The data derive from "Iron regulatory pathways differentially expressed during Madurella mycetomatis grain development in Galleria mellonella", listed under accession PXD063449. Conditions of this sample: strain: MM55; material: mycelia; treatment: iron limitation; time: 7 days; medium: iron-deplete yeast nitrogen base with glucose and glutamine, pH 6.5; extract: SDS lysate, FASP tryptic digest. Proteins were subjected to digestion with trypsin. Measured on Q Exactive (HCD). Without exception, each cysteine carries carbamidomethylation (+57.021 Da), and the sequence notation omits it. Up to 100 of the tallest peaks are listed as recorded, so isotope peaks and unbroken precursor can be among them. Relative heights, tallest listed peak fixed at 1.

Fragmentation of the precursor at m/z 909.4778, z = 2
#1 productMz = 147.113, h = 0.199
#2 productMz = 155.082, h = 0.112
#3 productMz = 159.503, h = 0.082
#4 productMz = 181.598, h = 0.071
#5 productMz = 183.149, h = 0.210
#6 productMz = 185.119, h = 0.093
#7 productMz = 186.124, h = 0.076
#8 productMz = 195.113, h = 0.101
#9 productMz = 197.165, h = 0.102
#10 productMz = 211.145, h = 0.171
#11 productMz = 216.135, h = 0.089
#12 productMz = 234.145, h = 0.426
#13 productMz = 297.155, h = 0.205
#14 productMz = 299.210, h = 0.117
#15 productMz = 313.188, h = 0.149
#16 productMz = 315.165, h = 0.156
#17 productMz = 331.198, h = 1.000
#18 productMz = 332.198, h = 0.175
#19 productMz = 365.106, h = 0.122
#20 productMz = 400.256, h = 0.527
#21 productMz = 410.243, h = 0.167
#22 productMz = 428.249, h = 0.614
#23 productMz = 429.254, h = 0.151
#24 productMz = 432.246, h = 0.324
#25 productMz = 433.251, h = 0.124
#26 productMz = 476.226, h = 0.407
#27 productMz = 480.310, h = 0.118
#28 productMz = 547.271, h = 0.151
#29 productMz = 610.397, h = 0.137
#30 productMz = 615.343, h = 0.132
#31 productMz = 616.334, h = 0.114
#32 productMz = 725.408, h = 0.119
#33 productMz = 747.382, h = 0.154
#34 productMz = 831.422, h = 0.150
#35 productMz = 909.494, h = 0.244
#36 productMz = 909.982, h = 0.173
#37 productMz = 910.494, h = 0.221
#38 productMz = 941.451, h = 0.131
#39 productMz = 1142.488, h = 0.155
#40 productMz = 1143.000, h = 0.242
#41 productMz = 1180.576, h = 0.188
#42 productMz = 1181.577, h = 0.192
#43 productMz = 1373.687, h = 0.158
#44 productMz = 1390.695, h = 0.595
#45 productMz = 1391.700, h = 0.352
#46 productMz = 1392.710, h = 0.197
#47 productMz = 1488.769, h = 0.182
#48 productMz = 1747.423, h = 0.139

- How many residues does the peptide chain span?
  Residues: 18.

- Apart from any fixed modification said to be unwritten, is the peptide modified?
  No, there is none to report.

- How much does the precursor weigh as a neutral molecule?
  1816.941 Da, the result of (m/z minus 1.00728) times 2.

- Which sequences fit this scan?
  1) KGELPISSGTTSLDTPSK (99%)

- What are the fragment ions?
    147.113 y_1
  234.145 y_2
  331.198 y_3
  432.246 y_4
  547.271 y_5
  747.382 y_7
  1180.576 y_12
  1390.695 y_14
  315.165 b_3
  428.249 b_4
  725.408 b_7
  216.135 y_2-H2O
  313.188 y_3-H2O
  831.422 y_8-NH3
  1373.687 y_14-NH3
  297.155 b_3-H2O
  410.243 b_4-H2O
  400.256 a_4
  183.149 LP-CO internal
  211.145 LP internal
  429.254 b_4 iso1
  433.251 y_4 iso1
  1181.577 y_12 iso1
  1391.700 y_14 iso1
  1392.710 y_14 iso2